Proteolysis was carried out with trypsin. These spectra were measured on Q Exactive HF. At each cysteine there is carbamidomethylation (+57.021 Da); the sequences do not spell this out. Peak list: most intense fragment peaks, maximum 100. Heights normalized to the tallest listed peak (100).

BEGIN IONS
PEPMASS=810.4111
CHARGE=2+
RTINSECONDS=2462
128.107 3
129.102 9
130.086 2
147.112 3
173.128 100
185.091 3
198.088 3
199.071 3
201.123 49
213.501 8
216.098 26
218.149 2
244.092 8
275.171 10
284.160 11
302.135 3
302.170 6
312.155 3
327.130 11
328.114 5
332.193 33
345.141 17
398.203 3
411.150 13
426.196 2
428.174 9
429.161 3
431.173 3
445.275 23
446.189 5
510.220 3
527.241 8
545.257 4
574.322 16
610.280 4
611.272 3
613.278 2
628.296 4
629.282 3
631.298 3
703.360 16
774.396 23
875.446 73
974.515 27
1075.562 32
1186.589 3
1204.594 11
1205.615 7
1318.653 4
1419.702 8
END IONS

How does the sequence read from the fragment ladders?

Precursor neutral mass is 1618.808 Da (m/z 810.4111, charge state 2+).

y ions in order from the C-terminus, measured from water plus a proton (19.018):
y1 147.112: +128.094 = K
y2 218.149: +71.037 = A
y3 275.171: +57.022 = G
y4 332.193: +57.022 = G
y5 445.275: +113.082 = L/I
y6 574.322: +129.047 = E
y7 703.360: +129.038 = E
y8 774.396: +71.036 = A
y9 875.446: +101.050 = T
y10 974.515: +99.069 = V
y11 1075.562: +101.047 = T
y12 1204.594: +129.032 = E
y13 1318.653: +114.059 = N
y14 1419.702: +101.049 = T
Gap from the last y ion to MH+: 200.11 = a gap, perhaps L/I + S, or T + V

b series | from N-terminus | start H+ (1.007):
b2 201.123: +200.116 = a gap, perhaps L/I + S, or T + V
b3 302.170: +101.047 = T
b5 545.257: +243.087 = a gap, perhaps D + Q, or E + N, or G + W

From these steps alone: <200.116>TNETVTAEELGGAK. L is written for L/I.

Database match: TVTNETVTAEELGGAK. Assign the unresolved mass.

TV weighs 200.116, for the gap of 200.116.
Peptide mass: 1618.805 Da (calculated).

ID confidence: confident
Assigned peaks: 129.102: y1-H2O; 130.086: y1-NH3; 147.112: y1; 173.128: a2; 198.088: internal-TN-H2O; 201.123: b2; 216.098: internal-TN; 218.149: y2; 244.092: internal-NE; 275.171: y3; 284.160: b3-H2O; 302.135: internal-TAE; 302.170: b3; 327.130: internal-TNE-H2O; 332.193: y4; 345.141: internal-TNE; 398.203: b4-H2O; 445.275: y5; 446.189: internal-TNET; 527.241: b5-H2O; 545.257: b5; 574.322: y6; 628.296: b6-H2O; 629.282: b6-NH3; 703.360: y7; 774.396: y8; 875.446: y9; 974.515: y10; 1075.562: y11; 1186.589: y12-H2O; 1204.594: y12; 1318.653: y13; 1419.702: y14